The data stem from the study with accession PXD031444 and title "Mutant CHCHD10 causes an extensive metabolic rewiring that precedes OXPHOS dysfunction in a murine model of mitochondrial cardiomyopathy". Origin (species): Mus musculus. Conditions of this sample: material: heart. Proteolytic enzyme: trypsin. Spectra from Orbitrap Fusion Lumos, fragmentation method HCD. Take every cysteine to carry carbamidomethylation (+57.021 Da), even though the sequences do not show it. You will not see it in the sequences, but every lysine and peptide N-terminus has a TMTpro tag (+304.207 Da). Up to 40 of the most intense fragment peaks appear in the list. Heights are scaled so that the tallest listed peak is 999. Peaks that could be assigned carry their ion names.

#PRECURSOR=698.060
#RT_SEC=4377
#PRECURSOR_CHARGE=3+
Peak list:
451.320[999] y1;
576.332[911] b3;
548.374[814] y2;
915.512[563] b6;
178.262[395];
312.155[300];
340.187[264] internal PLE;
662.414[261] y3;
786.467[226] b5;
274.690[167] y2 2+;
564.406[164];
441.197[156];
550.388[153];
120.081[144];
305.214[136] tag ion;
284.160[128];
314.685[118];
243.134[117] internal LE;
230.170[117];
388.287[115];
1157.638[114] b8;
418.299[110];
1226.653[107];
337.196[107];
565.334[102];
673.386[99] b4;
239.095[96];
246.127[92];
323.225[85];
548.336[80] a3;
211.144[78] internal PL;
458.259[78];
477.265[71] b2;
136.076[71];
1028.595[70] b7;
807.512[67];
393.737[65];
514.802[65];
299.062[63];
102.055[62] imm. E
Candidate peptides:
* DGVPLEIECINPK, 99%
Modified residues: only the fixed ones | Chemical formula: C80[13C]14H156N18[15N]4O28S | Matched intensity: 63% | Backbone bonds with an ion: 10 of 12 | Taxon: Mus musculus | Observed mass: 2091.158 Da | Residues whose order the peaks leave open: D1-G2, C9-I10